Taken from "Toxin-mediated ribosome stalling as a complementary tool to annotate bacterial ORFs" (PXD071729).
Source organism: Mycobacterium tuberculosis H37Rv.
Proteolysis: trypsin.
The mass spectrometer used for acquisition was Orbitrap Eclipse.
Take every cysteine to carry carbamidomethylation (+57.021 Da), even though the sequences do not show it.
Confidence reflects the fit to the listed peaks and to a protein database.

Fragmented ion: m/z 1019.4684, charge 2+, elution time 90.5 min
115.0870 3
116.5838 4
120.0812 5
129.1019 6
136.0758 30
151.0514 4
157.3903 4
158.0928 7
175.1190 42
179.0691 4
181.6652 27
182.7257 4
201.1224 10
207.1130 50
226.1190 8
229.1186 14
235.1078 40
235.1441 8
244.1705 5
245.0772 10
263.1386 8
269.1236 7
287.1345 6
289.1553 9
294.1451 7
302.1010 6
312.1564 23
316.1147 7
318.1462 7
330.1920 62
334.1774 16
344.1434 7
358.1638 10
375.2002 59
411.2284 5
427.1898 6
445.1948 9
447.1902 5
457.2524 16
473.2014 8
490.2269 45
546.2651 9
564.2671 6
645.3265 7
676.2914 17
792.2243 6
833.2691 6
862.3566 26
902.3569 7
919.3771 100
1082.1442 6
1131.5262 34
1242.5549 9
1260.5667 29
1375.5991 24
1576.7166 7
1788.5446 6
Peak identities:
m/z 175.12: y1+ +R
m/z 375.20: y3+ +AE
m/z 490.23: y4+ +D
m/z 676.29: y6+ +AD
m/z 862.36: y8+ +GE
m/z 919.38: y9+ +G
m/z 1131.53: y11+ +LV
m/z 1260.57: y12+ +E
m/z 1375.60: y13+ +D
m/z 235.11: b2+ +AY
m/z 334.18: b3+ +V
m/z 564.27: b5+ +ET
m/z 158.09: y1-NH3+
m/z 287.13: y2-NH3+
m/z 473.20: y4-NH3+
m/z 902.36: y9-NH3+
m/z 1242.55: y12-H2O+
m/z 645.33: b6-H2O+
m/z 207.11: a2+
m/z 201.12: internal-TV
m/z 229.12: internal-VE
m/z 235.14: internal-YV-CO
m/z 245.08: internal-DE
m/z 263.14: internal-YV
m/z 302.10: internal-ADD
m/z 316.11: internal-EAD
m/z 344.14: internal-VDE
m/z 358.16: internal-DEL
m/z 445.19: internal-ETVD
m/z 136.08: imm(Y)
Putative peptide: AYVETVDELVGGEADDAER
How sure: firm
Modified residues: none; Molecular formula: C85H132N22O36; Theoretical neutral mass: 2036.9175 Da; Explained intensity: 71%; Bonds covered: 12 of 18; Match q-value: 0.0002; Residues the ladder does not order: A1-Y2, E4-T5, L9-V10, G12-E13, A14-D15, A17-E18